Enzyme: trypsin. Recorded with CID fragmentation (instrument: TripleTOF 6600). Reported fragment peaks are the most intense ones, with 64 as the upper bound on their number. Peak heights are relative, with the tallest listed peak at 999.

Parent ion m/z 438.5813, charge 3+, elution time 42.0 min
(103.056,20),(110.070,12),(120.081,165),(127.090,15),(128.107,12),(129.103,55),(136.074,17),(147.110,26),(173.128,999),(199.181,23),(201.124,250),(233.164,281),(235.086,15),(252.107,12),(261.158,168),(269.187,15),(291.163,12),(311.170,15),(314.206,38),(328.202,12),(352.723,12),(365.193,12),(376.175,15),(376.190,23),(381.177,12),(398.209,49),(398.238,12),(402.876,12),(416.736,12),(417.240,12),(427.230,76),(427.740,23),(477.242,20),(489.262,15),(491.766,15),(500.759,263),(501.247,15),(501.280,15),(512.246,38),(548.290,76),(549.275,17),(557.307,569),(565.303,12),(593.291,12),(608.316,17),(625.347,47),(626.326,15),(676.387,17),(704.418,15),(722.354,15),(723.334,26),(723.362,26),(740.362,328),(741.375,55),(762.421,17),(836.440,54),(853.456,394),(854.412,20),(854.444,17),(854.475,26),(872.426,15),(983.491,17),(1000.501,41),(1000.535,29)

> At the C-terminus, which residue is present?
That is lysine (K).

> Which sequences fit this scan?
SLIFLDLNHNK (99%)

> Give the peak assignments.
y1+ 147.110
y2+ 261.158
y3+ 398.209
y5+ 625.347
y6+ 740.362
y7+ 853.456
y7++ 427.230
y8+ 1000.535
y8++ 500.759
y9++ 557.307
b2+ 201.124
b3+ 314.206
y1-H2O+ 129.103
y5-NH3+ 608.316
y6-H2O+ 722.354
y6-NH3+ 723.334
y7-NH3+ 836.440
y8-NH3+ 983.491
y8-H2O++ 491.766
a2+ 173.128
int. LNH 365.193
int. FLD 376.190
H immonium 110.070
F immonium 120.081

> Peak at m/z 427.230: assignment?
m/z 427.230 is y7++: the last 7 residues (LDLNHNK), charge 2+.

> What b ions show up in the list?
b2 and b3.